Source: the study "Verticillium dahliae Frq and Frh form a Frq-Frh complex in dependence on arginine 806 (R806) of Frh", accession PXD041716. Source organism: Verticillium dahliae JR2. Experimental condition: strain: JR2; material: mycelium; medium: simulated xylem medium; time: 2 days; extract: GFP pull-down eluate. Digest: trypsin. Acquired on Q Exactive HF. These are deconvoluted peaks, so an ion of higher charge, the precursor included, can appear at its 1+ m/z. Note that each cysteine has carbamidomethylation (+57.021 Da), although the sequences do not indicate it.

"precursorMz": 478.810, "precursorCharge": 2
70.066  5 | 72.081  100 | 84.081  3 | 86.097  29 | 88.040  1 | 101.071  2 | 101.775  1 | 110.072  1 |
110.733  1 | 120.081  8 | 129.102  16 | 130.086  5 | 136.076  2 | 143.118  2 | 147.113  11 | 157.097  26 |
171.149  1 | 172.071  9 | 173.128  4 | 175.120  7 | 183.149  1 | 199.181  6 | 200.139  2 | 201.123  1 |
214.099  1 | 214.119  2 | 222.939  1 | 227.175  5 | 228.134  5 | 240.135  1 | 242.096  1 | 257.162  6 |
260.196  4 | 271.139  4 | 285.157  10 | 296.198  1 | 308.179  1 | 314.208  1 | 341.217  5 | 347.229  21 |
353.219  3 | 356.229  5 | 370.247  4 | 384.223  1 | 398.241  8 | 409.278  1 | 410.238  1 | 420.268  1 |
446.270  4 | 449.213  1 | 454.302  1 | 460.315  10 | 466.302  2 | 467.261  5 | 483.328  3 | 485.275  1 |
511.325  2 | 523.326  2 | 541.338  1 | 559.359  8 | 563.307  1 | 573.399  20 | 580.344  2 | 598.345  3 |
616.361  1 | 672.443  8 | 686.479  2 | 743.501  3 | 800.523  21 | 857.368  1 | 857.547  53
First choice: VGGGILISIK
Reliability: firm, 99%
Could also be: n/a
Modified residues: none; Elemental formula: C44H81N11O12; Theoretical neutral mass: 955.6066 Da; Backbone bonds with an ion: 9 of 9; Source protein: rRNA 2'-O-methyltransferase fibrillarin (BJF96_g9615, A0A2J8FH27); Protein positions: 263-272; Measured neutral mass: 955.605 Da; Stretches of unproven order: none
Fragment assignments: 147.113: y1, 260.196: y2, 347.229: y3, 460.315: y4, 573.399: y5, 686.479: y6, 743.501: y7, 800.523: y8, 857.547: y9, 157.097: b2, 214.119: b3, 271.139: b4, 384.223: b5, 130.086: y1-NH3, 420.268: y9-H2O^2, 129.102: a2, 356.229: a5, 172.071: int. GGG, 173.128: int. IS-CO, 199.181: int. IL-CO, 201.123: int. IS, 227.175: int. IL, 228.134: int. GGI, 285.157: int. GGGI, 296.198: int. LIS-H2O, 314.208: int. LIS, 341.217: int. GGIL, 72.081: Imm-V, 84.081: Imm-K-NH3, 86.097: Imm-L/I